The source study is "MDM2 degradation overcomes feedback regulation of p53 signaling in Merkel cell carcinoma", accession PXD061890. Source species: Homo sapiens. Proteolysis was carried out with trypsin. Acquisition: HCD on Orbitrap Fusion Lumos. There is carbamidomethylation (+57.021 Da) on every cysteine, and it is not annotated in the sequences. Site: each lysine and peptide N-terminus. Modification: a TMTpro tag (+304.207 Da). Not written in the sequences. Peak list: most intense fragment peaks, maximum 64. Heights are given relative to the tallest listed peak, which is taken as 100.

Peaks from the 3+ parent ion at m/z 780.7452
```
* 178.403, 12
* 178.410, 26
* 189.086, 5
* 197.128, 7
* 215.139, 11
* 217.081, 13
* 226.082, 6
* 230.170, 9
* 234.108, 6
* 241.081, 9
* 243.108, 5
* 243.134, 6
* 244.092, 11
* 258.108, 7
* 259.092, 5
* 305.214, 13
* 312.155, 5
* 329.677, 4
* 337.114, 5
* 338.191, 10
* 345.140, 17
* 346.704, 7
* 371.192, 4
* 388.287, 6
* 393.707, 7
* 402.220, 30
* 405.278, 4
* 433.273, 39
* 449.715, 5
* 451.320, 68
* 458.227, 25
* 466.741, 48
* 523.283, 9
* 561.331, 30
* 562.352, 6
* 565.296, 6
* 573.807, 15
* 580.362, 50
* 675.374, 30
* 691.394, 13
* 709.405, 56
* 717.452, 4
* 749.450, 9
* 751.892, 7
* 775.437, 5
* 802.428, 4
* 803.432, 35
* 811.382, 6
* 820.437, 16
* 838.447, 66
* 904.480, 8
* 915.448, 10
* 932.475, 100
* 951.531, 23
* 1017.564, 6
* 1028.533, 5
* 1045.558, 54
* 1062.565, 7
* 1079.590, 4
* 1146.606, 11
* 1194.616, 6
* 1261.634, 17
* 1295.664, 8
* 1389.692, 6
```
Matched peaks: 451.320: y1, 580.362: y2, 709.405: y3, 838.447: y4, 951.531: y5, 1079.590: y6, 1194.616: y7, 1295.664: y8, 433.273: b1, 561.331: b2, 675.374: b3, 803.432: b4, 932.475: b5, 1045.558: b6, 1146.606: b7, 1261.634: b8, 1389.692: b9, 562.352: y2-H2O, 691.394: y3-H2O, 820.437: y4-H2O, 1062.565: y6-NH3, 915.448: b5-NH3, 1028.533: b6-NH3, 405.278: a1, 775.437: a4, 904.480: a5, 1017.564: a6, 189.086: TD-CO internal, 197.128: IT-H2O internal, 215.139: IT internal, 217.081: TD internal, 241.081: EE-H2O internal, 243.108: QN internal, 243.134: EI internal, 244.092: DQ internal, 258.108: QE internal, 259.092: EE internal, 345.140: TDQ internal, 371.192: QEI internal, 458.227: ITDQ internal, 305.214: tag ion
Ranking:
#1 QQNQEITDQLEEEK (near certain, 99%)
PTMs: only the fixed ones | Elemental formula: C86[13C]14H164N22[15N]4O37 | Mass error: +1.5 ppm | Explained intensity: 77% | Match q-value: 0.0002 | Taxon: Homo sapiens | Observed mass: 2339.214 Da | Order not shown by the fragments: none